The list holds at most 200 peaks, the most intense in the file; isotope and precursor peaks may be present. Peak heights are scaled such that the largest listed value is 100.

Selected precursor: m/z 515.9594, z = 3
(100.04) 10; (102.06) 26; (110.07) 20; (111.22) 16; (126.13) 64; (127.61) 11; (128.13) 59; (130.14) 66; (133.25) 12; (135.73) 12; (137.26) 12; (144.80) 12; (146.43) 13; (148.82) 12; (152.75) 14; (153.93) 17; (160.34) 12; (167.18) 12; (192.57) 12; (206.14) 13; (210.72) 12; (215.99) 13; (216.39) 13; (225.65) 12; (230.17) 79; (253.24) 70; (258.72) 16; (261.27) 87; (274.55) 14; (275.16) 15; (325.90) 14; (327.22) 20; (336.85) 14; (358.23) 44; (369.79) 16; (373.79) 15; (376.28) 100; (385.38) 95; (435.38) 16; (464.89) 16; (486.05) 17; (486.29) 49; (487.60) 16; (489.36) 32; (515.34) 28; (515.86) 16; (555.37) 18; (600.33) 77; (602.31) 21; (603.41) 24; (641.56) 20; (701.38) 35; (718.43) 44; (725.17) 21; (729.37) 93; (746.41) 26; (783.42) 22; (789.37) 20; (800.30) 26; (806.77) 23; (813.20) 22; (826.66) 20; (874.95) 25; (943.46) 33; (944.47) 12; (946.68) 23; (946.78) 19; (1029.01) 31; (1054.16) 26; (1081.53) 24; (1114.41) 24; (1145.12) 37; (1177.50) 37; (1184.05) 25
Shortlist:
- (tmt)-QQNEVDNLK(tmt) - 99%
Modifications: a TMT 6/10/11-plex tag on the N-terminus and a TMT 6/10/11-plex tag on K9
Formula: C60[13C]8H114N16[15N]2O22
Theoretical neutral mass: 1544.8564 Da
Precursor mass error: -0.0 ppm
Backbone bonds with an ion: 8 of 8
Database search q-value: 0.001
Protein match: UspA domain-containing protein (MGAL_10B067044, A0A8B6GA85)
Residues: 70-78
Species: Mytilus galloprovincialis
Measured neutral mass: 1544.856 Da
What each peak is: 102.06 imm(E); 126.13 reporter; 128.13 reporter; 130.14 reporter; 230.17 intact tag; 358.23 b1; 376.28 y1; 486.29 b2; 489.36 y2; 600.33 b3; 603.41 y3; 701.38 a4; 718.43 y4; 729.37 b4; 943.46 b6; 944.47 b6 iso1

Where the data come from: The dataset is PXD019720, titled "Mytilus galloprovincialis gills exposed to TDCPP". The sample analysed here came from Mytilus galloprovincialis. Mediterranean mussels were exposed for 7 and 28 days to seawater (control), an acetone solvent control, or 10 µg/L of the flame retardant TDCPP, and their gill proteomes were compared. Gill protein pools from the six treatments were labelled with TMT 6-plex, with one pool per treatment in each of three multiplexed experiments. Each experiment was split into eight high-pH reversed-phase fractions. The sample: run type: fraction series; material: gills; mixed conditions: control, solvent control (acetone) and TDCPP 10 µg/L at 7 and 28 days; extract: high pH reversed-phase peptide fraction; fraction: fraction 2. enzyme=trypsin. Measurements were performed with LTQ Orbitrap Elite as the instrument.